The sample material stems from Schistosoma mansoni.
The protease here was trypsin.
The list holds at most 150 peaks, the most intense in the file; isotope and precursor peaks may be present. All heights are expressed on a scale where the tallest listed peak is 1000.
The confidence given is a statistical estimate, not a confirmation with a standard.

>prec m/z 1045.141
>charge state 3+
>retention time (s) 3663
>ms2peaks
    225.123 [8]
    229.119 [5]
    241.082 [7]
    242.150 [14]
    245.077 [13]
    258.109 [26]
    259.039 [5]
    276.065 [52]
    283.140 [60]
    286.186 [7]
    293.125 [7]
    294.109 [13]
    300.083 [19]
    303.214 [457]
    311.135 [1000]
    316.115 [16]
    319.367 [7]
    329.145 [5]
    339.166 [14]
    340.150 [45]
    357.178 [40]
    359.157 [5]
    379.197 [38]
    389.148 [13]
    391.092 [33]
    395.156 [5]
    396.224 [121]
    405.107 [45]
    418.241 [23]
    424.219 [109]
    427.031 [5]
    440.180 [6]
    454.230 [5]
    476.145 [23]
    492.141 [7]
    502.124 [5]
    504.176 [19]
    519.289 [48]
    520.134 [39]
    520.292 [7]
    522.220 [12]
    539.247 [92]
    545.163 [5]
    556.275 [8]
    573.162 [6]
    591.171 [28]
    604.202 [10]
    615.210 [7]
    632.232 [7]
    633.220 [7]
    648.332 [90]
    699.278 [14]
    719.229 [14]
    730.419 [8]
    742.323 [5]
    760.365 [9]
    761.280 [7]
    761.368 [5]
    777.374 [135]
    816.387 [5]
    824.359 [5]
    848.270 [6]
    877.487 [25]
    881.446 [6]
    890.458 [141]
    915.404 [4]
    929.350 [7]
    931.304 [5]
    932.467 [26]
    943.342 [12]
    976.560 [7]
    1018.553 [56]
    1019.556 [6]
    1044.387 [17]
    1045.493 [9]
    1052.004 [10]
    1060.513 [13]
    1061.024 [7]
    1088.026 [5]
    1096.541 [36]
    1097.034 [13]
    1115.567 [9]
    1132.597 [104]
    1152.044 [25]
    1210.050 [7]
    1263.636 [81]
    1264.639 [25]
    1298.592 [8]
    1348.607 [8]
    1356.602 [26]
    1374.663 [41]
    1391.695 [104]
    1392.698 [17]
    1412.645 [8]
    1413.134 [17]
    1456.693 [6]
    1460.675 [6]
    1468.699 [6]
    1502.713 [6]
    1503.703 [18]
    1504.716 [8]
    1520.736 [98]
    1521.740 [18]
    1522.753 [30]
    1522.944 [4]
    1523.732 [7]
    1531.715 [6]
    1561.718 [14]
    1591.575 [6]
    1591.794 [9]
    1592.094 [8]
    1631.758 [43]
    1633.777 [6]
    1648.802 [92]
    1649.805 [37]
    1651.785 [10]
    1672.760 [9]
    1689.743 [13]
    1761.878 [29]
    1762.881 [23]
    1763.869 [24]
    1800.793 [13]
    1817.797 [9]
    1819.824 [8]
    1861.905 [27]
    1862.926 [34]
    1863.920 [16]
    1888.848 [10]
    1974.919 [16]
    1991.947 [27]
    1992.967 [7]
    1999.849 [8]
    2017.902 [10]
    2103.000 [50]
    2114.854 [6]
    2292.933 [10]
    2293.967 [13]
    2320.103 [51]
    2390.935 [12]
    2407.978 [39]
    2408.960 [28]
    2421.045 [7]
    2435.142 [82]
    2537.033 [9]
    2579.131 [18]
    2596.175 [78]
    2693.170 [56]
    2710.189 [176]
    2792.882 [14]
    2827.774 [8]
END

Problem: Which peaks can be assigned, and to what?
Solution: 303.21: y2 +KR, 418.24: y3 +D, 519.29: y4 +T, 648.33: y5 +E, 777.37: y6 +E, 890.46: y7 +L, 1018.55: y8 +K, 1132.60: y9 +N, 1263.64: y10 +M, 1391.70: y11 +Q, 1520.74: y12 +E, 1648.80: y13 +Q, 1761.88: y14 +L, 881.45: y14++, 1862.93: y15 +T, 1060.51: y17++ +QE, 2320.10: y19 +EA, 2435.14: y20 +D, 2710.19: y22 +DC[Carbamidomethyl], 311.14: b3 +[Gln->pyro-Glu]-QAQ, 424.22: b4 +I, 539.25: b5 +D, 699.28: b6 +C[Carbamidomethyl], 943.34: b8 +DE, 286.19: y2-NH3, 1115.57: y9-NH3, 1374.66: y11-NH3, 1503.70: y12-NH3, 1631.76: y13-NH3, 816.39: y13-NH3++, 2103.00: y17-NH3, 1052.00: y17-NH3++, 1152.04: y19-NH3++, 2693.17: y22-NH3, 293.13: b3-H2O, 294.11: b3-NH3, 522.22: b5-NH3, 283.14: a3, 396.22: a4, 229.12: internal-ID, 242.15: internal-QI, 245.08: internal-DE, 258.11: internal-QE, 276.07: internal-DC[Carbamidomethyl], 316.12: internal-DEA, 329.15: internal-EAQ, 357.18: internal-QID, 359.16: internal-QET, 389.15: internal-IDC[Carbamidomethyl], 391.09: internal-DC[Carbamidomethyl]D, 405.11: internal-C[Carbamidomethyl]DE, 476.15: internal-C[Carbamidomethyl]DEA, 504.18: internal-IDC[Carbamidomethyl]D, 520.13: internal-DC[Carbamidomethyl]DE, 520.29: y4 13C, 1019.56: y8 13C, 1061.02: y17++ 13C, 1264.64: y10 13C, 1392.70: y11 13C, 1504.72: y12-NH3 13C, 1521.74: y12 13C, 1522.75: y12 13C2, 1649.81: y13 13C, 1762.88: y14 13C, 1863.92: y15 13C

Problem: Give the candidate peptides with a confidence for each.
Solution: [Gln->pyro-Glu]-QAQIDC[Carbamidomethyl]DEAQETLQEQMNKLEETDKR
Confidence: 99%
Competing matches: none

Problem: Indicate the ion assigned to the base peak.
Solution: The ion at m/z 311.135 is b3, corresponding to the first 3 residues (QAQ), charge 1+.

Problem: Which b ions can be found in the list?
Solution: b3, b4, b5, b6 and b8.